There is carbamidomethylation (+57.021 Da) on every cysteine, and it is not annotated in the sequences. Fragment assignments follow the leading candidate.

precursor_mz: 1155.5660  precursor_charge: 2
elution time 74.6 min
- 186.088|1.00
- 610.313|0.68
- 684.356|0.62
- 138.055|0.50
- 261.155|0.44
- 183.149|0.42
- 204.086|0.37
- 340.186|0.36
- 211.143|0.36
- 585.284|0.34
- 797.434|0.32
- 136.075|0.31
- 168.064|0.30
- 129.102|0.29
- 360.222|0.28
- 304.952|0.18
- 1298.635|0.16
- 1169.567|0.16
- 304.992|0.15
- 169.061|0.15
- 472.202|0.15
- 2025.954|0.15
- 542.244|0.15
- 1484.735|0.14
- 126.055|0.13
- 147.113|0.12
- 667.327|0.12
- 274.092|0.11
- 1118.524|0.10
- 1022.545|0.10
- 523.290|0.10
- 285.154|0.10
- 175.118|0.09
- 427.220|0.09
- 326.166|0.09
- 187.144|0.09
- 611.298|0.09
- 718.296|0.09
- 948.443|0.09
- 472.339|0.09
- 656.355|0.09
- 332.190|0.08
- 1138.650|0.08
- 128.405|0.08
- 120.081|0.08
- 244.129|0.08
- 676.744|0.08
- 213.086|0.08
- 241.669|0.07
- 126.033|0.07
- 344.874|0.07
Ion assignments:
- 120.08: F immonium
- 129.10: y(1)-H2O
- 136.08: Y immonium
- 147.11: y(1)
- 169.06: b(2)-NH3
- 186.09: b(2)
- 244.13: y(2)-NH3
- 261.16: y(2)
- 285.15: b(3)
- 340.19: PLE internal
- 360.22: y(3)
- 427.22: PLES internal
- 523.29: y(4)
- 542.24: PLESD internal
- 610.31: y(5)
- 1022.55: y(9)
- 1118.52: y(20)-NH3 2+
- 1298.64: y(11)
- 1484.74: y(13)
- 2025.95: y(18)
Potential peptides:
1) GQVPLESDSVEFNNAISYVNK (99%)
Formula: C101H156N26O36; Monoisotopic mass: 2309.1176 Da; Mass error: -0.0 ppm; Backbone bonds with an ion: 10 of 20; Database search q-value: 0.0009; From protein: Paired amphipathic helix protein Sin3b (Sin3b, Q62141); Position in protein: 143-163; Observed mass: 2309.117 Da; Order not shown by the fragments: G1-Q2, P4-D8, S9-V10, E11-F12, N13-I16

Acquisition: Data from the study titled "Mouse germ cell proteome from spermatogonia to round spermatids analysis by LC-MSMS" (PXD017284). In terms of species, the sample is from Mus musculus. Experimental condition: material: male germ cells; fraction: fraction 2. Cleaved with trypsin. Tandem mass spectra were obtained on Q Exactive HF by means of HCD fragmentation.